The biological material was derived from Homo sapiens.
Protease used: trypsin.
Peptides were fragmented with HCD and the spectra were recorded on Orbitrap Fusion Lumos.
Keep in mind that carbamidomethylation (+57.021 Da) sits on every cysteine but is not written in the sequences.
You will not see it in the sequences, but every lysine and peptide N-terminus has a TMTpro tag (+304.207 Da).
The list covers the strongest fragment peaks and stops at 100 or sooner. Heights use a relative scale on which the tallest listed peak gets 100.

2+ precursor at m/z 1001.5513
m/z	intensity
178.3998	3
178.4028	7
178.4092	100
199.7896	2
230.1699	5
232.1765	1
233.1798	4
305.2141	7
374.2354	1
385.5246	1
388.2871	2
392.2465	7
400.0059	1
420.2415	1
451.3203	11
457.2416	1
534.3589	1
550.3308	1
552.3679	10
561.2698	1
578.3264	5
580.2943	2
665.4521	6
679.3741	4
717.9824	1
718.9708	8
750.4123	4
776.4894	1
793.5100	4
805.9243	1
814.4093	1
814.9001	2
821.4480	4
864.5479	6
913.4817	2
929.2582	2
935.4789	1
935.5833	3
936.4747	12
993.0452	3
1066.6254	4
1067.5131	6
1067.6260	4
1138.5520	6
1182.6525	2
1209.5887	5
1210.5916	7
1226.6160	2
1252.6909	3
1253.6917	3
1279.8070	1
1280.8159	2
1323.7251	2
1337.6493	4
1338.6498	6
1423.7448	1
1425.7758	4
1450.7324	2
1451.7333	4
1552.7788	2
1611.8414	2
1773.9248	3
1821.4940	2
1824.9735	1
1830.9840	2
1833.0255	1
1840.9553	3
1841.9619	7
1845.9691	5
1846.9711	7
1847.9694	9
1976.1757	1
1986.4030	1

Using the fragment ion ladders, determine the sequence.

Charge 2+ and m/z 1001.5513 put the neutral mass of the precursor at 2001.088 Da.

Take water plus a proton (19.018) as the start and read the y series from the C-terminus:
y1 451.3203: +432.3025 = K(+304.21)
y2 552.3679: +101.0476 = T
y3 665.4521: +113.0842 = L/I
y4 793.5100: +128.0579 = Q
y5 864.5479: +71.0379 = A
y6 935.5833: +71.0354 = A
y7 1066.6254: +131.0421 = M
y 1252.6909: +186.0655 = a gap, perhaps W, or A + D, or E + G
y 1323.7251: +71.0342 = A
Whole peptide (MH+) minus the last y ion: 678.37 = a gap, not read here

b series, read from the N-terminus, starting from a proton (1.007):
b1 392.2465: +391.2392 = S with the terminal +304.21
b2 578.3264: +186.0799 = W
b3 679.3741: +101.0477 = T
b4 750.4123: +71.0382 = A
b5 821.4480: +71.0357 = A
b6 936.4747: +115.0267 = D
b7 1067.5131: +131.0384 = M
b8 1138.5520: +71.0389 = A
b9 1209.5887: +71.0367 = A
b10 1337.6493: +128.0606 = Q
b11 1450.7324: +113.0831 = L/I
Subtracting water and the last b ion from MH+: 533.35 = a gap, perhaps K(+304.21) + T

The spectrum is assigned to SWTAADMAAQITK, calculated mass 2001.085 Da. The masses do not tell L from I, so that choice is not read from the ladders.

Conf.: 0.99
Interpreted peaks:
mz,ion
451.32,y1
552.37,y2
665.45,y3
793.51,y4
864.55,y5
935.58,y6
1066.63,y7
1252.69,y9
1323.73,y10
805.92,y12^2
392.25,b1
578.33,b2
679.37,b3
750.41,b4
821.45,b5
936.47,b6
1067.51,b7
1138.55,b8
1209.59,b9
1337.65,b10
1450.73,b11
534.36,y2-18
776.49,y4-17
550.33,a2
993.05,precursor-17^2
305.21,intact tag
1067.63,y7 13C
1210.59,b9 13C
1253.69,y9 13C